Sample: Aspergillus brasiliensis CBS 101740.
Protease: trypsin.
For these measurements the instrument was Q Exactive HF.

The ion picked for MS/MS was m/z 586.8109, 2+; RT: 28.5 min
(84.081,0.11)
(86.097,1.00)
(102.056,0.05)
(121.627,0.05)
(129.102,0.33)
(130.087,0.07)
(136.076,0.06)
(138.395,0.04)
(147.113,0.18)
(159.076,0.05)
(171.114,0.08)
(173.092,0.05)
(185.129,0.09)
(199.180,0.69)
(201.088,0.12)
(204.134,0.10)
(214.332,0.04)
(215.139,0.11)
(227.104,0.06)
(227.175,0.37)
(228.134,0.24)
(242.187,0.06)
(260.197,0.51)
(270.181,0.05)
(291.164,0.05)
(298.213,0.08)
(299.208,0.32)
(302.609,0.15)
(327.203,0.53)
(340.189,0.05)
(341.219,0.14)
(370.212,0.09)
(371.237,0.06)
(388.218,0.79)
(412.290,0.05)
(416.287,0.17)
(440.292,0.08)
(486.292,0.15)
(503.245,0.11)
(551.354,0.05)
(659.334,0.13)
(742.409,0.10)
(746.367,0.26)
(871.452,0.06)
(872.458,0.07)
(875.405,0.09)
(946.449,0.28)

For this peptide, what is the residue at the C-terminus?
Lysine, written K.

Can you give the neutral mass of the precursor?
1171.607 Da; that is (m/z − 1.00728) times 2.

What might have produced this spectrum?
  LLAESGVDPSGK, almost certain, 99%

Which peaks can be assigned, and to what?
y(1) (147.113) | y(2) (204.134) | y(3) (291.164) | y(4) (388.218) | y(5) (503.245) | y(7) (659.334) | y(8) (746.367) | y(9) (875.405) | y(10) (946.449) | b(2) (227.175) | b(3) (298.213) | y(1)-18 (129.102) | y(1)-17 (130.087) | a(2) (199.180) | AE-28 internal (173.092) | LA internal (185.129) | AE internal (201.088) | imm K-17 (84.081) | imm L/I (86.097) | imm E (102.056)

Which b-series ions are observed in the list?
b2 and b3.

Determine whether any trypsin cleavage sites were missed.
Count: 0.

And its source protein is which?
C-1-tetrahydrofolate synthase, cytoplasmic (ASPBRDRAFT_116680, A0A1L9UVK4), residues 152 to 163.

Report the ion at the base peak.
The peak at m/z 86.097 is imm L/I: the immonium ion of leucine or isoleucine.